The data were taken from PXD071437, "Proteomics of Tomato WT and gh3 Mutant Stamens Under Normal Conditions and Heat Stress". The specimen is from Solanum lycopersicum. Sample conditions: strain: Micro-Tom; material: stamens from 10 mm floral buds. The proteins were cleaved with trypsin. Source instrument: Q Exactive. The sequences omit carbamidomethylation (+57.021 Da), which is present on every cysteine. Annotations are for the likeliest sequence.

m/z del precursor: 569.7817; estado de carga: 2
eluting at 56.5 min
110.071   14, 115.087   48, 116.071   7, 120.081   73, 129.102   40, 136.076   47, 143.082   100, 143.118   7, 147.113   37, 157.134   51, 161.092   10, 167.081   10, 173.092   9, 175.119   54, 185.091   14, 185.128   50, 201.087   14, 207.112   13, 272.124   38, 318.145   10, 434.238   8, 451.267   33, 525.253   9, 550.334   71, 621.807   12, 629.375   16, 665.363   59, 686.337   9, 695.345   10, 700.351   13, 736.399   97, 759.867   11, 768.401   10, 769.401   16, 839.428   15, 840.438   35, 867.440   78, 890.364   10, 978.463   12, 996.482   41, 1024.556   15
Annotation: [(175.119, "y1 +R"), (451.267, "y3 +YL"), (550.334, "y4 +V"), (665.363, "y5 +D"), (736.399, "y6 +A"), (867.440, "y7 +M"), (996.482, "y8 +E"), (143.082, "b2 +AA"), (272.124, "b3 +E"), (434.238, "y3-NH3"), (115.087, "a2"), (173.092, "internal-AE-CO"), (201.087, "internal-AE"), (136.076, "Y immonium")]
Best match: AAEMADVYLR 99%
Modified residues: none
Theoretical neutral mass: 1137.5488 Da
Precursor mass error: +0.0 ppm
Matched intensity: 57%
Neutral mass: 1137.549 Da